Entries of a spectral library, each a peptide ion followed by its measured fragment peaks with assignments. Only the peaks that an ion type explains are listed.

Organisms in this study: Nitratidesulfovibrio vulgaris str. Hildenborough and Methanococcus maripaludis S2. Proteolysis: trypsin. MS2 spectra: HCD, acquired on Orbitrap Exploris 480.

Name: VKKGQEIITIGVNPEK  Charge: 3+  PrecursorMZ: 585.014
| 997.610 | 118 | (b9)
| 979.604 | 56 | (b9-H2O)
| 970.566 | 205 | (y9)
| 896.557 | 104 | (b8)
| 857.472 | 741 | (y8)
| 783.472 | 390 | (b7)
| 756.418 | 426 | (y7)
| 690.922 | 55 | (b13++)
| 670.386 | 106 | (b6)
| 643.342 | 999 | (y6)
| 499.311 | 92 | (b9++)
| 490.302 | 106 | (b9-H2O++)
| 487.256 | 272 | (y4)
| 448.783 | 110 | (b8++)
| 392.242 | 237 | (b7++)
| 373.210 | 335 | (y3)
| 228.174 | 55 | (b2)
| 147.113 | 150 | (y1)
| 130.087 | 54 | (y1-NH3)
| 129.102 | 645 | (y1-H2O)
| 102.055 | 84 | (imm E)
How sure: 0.99

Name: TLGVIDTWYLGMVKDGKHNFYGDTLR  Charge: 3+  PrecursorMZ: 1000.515
| 1550.773 | 87 | (y13)
| 1422.681 | 113 | (y12)
| 1393.201 | 585 | (y24++)
| 1384.192 | 68 | (y24-H2O++)
| 1315.153 | 973 | (y22++)
| 1307.652 | 275 | (y11)
| 1306.644 | 164 | (y22-NH3++)
| 1258.611 | 905 | (y21++)
| 1249.613 | 93 | (y21-H2O++)
| 1201.095 | 452 | (y20++)
| 1150.569 | 424 | (y19++)
| 1142.059 | 64 | (y19-NH3++)
| 1122.535 | 226 | (y9)
| 1057.536 | 589 | (y18++)
| 994.514 | 67 | (parent-H2O+++)
| 985.477 | 185 | (y8)
| 975.997 | 382 | (y17++)
| 929.133 | 189 | (y24+++)
| 919.458 | 508 | (y16++)
| 910.132 | 48 | (y23+++)
| 890.949 | 78 | (y15++)
| 871.437 | 131 | (y7)
| 825.428 | 99 | (y14++)
| 775.893 | 114 | (y13++)
| 724.365 | 100 | (y6)
| 711.843 | 43 | (y12++)
| 654.328 | 114 | (y11++)
| 599.345 | 54 | (b6)
| 581.334 | 43 | (b6-H2O)
| 566.224 | 56 | (DTWY internal)
| 561.771 | 125 | (y9++)
| 561.299 | 75 | (y5)
| 484.315 | 90 | (b5)
| 466.304 | 72 | (b5-H2O)
| 456.317 | 55 | (a5)
| 389.252 | 254 | (y3)
| 385.209 | 45 | (GVID internal)
| 371.230 | 510 | (b4)
| 353.219 | 99 | (b4-H2O)
| 343.235 | 447 | (a4)
| 272.161 | 910 | (b3)
| 270.183 | 70 | (LGV internal)
| 215.139 | 477 | (b2)
| 187.144 | 999 | (a2)
| 175.119 | 88 | (y1)
| 157.097 | 51 | (GV internal)
| 129.103 | 185 | (GV-CO internal)
How sure: 0.99

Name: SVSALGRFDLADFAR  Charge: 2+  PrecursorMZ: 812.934
| 1450.741 | 165 | (b14)
| 1421.735 | 102 | (y13-NH3)
| 1379.705 | 68 | (b13)
| 1263.658 | 90 | (y11-NH3)
| 1232.634 | 972 | (b12)
| 1150.564 | 263 | (y10-NH3)
| 1117.603 | 71 | (b11)
| 954.472 | 185 | (y8)
| 933.483 | 514 | (b9)
| 807.402 | 93 | (y7)
| 803.922 | 293 | (parent-H2O++)
| 711.363 | 50 | (y13-NH3++)
| 692.376 | 485 | (y6)
| 676.360 | 67 | (y12++)
| 608.309 | 86 | (b12-NH3++)
| 508.254 | 49 | (y4)
| 393.226 | 999 | (y3)
| 376.200 | 53 | (y3-NH3)
| 345.180 | 60 | (b4)
| 327.167 | 125 | (b4-H2O)
| 274.138 | 52 | (b3)
| 246.158 | 55 | (y2)
| 229.130 | 68 | (y2-NH3)
| 187.108 | 118 | (b2)
| 175.120 | 365 | (y1)
| 159.114 | 161 | (a2)
| 120.081 | 216 | (imm F)
How sure: 0.99

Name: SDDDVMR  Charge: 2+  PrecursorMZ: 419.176
| 750.312 | 358 | (y6)
| 732.301 | 61 | (y6-H2O)
| 635.284 | 999 | (y5)
| 617.280 | 31 | (y5-H2O)
| 520.257 | 430 | (y4)
| 433.125 | 42 | (b4)
| 415.115 | 41 | (b4-H2O)
| 405.230 | 403 | (y3)
| 346.092 | 39 | (DDD internal)
| 330.133 | 44 | (DDV internal)
| 318.096 | 48 | (b3)
| 306.161 | 250 | (y2)
| 300.086 | 32 | (b3-H2O)
| 289.133 | 109 | (y2-NH3)
| 231.064 | 37 | (DD internal)
| 203.067 | 361 | (b2)
| 185.058 | 43 | (b2-H2O)
| 175.120 | 929 | (y1)
| 175.072 | 358 | (a2)
| 158.093 | 79 | (y1-NH3)
| 112.088 | 47 | (imm R-NH3)
| 104.054 | 45 | (imm M)
How sure: 0.99

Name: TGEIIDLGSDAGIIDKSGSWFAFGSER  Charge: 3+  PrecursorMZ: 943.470
| 1586.771 | 100 | (y14)
| 1473.691 | 159 | (y13)
| 1358.664 | 159 | (y12)
| 1271.141 | 165 | (y24++)
| 1230.561 | 274 | (y11)
| 1214.609 | 793 | (y23++)
| 1158.056 | 999 | (y22++)
| 1143.532 | 162 | (y10)
| 1100.547 | 476 | (y21++)
| 1044.003 | 819 | (y20++)
| 971.964 | 88 | (y18++)
| 914.460 | 221 | (y17++)
| 813.393 | 134 | (y7)
| 793.888 | 104 | (y14++)
| 666.323 | 130 | (y6)
| 629.319 | 171 | (b6)
| 595.287 | 124 | (y5)
| 514.289 | 121 | (b5)
| 448.215 | 126 | (y4)
| 401.205 | 498 | (b4)
| 373.213 | 181 | (a4)
| 288.120 | 973 | (b3)
| 276.135 | 112 | (AFG internal)
| 175.120 | 100 | (y1)
| 159.077 | 257 | (b2)
| 120.081 | 96 | (imm F)
How sure: 0.99